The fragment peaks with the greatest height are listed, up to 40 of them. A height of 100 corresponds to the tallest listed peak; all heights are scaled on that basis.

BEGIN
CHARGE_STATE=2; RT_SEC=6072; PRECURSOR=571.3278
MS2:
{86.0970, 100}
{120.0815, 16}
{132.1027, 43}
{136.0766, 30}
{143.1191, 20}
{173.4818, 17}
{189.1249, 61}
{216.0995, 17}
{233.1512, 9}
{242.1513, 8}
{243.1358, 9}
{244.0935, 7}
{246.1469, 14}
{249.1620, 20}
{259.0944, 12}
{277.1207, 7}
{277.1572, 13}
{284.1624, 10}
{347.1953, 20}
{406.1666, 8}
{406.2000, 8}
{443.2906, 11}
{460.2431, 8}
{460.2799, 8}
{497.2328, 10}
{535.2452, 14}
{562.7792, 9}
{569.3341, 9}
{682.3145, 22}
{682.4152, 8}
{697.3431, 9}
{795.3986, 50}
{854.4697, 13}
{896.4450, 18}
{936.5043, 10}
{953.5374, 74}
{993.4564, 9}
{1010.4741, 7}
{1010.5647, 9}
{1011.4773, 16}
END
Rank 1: VLLNELDGVGL (almost certain, 99%)
Calculated monoisotopic mass: 1140.6390 Da | Mass error: +1.8 ppm | Explained intensity: 48% | Bonds covered: 5 of 10 | Taxon: Homo sapiens | Precursor neutral mass: 1140.641 Da
Ion assignments: {"132.1027": "y1+ +L", "189.1249": "y2+ +G", "460.2431": "y5+ +DGV", "569.3341": "b5+", "682.4152": "b6+ +L", "854.4697": "b8+ +DG", "953.5374": "b9+ +V", "1010.5647": "b10+ +G", "936.5043": "b9-NH3+", "216.0995": "int. NE-CO", "243.1358": "int. EL", "244.0935": "int. NE", "86.0970": "imm L/I"}
Likely also present: YLEEFITNI, charge 2, m/z 571.29; its peaks: y2+ 246.1469, b2+ 277.1572, y3+ 347.1953, b3+ 406.2000, y4+ 460.2799, b4+ 535.2452, b5+ 682.3145, b6+ 795.3986, b7+ 896.4450

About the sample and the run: Material from Homo sapiens was analysed. Conditions of this sample: run type: fraction series; strain: SK-N-MC expressing HLA-A*02:01; material: cells; health: Ewing sarcoma; treatment: untreated; extract: HLA class I peptides (bb7.2 immunoprecipitation); fraction: 4. No protease step here; the peptides were measured undigested. Data acquired on Orbitrap Fusion.